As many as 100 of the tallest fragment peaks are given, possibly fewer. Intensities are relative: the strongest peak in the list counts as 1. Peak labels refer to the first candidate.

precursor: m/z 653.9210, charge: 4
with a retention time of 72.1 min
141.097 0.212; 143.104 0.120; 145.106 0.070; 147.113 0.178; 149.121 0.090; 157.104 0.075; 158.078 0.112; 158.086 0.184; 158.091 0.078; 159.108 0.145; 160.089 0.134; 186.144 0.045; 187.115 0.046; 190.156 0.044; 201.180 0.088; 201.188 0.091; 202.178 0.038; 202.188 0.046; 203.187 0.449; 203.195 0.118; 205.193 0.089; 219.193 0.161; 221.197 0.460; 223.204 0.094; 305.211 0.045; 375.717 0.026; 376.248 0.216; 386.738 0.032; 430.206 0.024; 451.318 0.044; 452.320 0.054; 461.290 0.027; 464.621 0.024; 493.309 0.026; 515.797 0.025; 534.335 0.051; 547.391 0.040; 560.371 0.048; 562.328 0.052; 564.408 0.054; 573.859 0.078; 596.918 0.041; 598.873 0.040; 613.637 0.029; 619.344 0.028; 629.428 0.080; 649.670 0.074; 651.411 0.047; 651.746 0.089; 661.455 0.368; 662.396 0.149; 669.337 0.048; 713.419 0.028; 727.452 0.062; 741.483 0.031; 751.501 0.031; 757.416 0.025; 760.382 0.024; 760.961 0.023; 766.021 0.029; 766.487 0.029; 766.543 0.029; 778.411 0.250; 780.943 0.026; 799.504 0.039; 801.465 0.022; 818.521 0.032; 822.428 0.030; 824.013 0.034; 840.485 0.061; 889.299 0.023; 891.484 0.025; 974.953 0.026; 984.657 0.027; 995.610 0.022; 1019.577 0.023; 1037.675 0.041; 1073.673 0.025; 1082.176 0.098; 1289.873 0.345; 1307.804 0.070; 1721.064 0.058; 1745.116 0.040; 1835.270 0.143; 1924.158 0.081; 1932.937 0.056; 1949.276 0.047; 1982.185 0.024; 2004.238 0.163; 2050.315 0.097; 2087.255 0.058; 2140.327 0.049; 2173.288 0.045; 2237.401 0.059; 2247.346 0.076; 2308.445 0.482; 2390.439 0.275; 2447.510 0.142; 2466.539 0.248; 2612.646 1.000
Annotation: y1 (451.318) | y2 (564.408) | y3 (661.455) | y4++ (547.391) | y5++ (596.918) | y6 (1289.873) | y8 (1835.270) | y11 (2237.401) | b1 (376.248) | b2 (562.328) | b4 (778.411) | b5 (891.484) | b6++ (662.396) | b9+++ (651.411) | b4-H2O (760.382) | a2 (534.335) | parent-NH3++++ (649.670) | parent (2612.646) | int. K[+304.2054]PV (629.428) | tag ion (305.211) | b9+++ isotope (651.746)
Ranked matches:
* [+304.2054]-AWTDIK[+304.2054]PVK[+304.2054]PIK[+304.2054] (firm)
Calculated mass: 2611.6500 Da | Mass error: +1.9 ppm | Explained intensity: 33% | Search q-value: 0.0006 | From protein: Microtubule-associated protein 6 (Map6, Q7TSJ2) | Protein positions: 436-447 | Taxon: Mus musculus | Neutral mass: 2611.655 Da

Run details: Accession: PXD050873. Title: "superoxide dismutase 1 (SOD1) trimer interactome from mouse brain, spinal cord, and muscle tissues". The sample analysed here came from Mus musculus. Proteins were cut into peptides with trypsin. What were the spectra measured on? 5800 TOF/TOF.